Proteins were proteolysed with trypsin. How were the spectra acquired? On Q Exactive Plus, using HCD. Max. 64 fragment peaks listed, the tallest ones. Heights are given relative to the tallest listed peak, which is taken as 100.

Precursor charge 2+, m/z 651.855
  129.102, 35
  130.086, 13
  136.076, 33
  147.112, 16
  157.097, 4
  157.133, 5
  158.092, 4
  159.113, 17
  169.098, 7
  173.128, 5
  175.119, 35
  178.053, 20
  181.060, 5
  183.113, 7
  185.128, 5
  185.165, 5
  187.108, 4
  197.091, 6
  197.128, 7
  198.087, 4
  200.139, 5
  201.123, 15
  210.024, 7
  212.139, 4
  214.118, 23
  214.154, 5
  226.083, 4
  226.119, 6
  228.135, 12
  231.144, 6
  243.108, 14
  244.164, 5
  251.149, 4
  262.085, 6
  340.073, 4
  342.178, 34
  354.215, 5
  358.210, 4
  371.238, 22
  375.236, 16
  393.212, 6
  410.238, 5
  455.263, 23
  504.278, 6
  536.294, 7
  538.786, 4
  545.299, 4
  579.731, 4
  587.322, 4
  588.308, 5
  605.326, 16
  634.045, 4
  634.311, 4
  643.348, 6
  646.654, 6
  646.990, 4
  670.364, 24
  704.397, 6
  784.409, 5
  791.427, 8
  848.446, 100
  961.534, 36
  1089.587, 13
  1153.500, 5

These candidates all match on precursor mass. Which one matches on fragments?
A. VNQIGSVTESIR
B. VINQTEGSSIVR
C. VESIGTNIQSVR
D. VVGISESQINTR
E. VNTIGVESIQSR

It's A: VNQIGSVTESIR. The b and y ion matches total 13 for A, 3 for B, 1 for C, 1 for D and 4 for E.

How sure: 0.99
Explained peaks: {"175.119": "y(1)", "375.236": "y(3)", "504.278": "y(4)", "605.326": "y(5)", "704.397": "y(6)", "791.427": "y(7)", "848.446": "y(8)", "961.534": "y(9)", "1089.587": "y(10)", "545.299": "y(10)^2+", "214.118": "b(2)", "342.178": "b(3)", "455.263": "b(4)", "158.092": "y(1)-17", "358.210": "y(3)-17", "536.294": "y(10)-18^2+", "197.091": "b(2)-17", "643.348": "prec-17^2+", "159.113": "SV-28 internal", "169.098": "SV-18 internal", "173.128": "VT-28 internal", "183.113": "VT-18 internal", "187.108": "SV internal", "201.123": "VT internal", "243.108": "NQ internal"}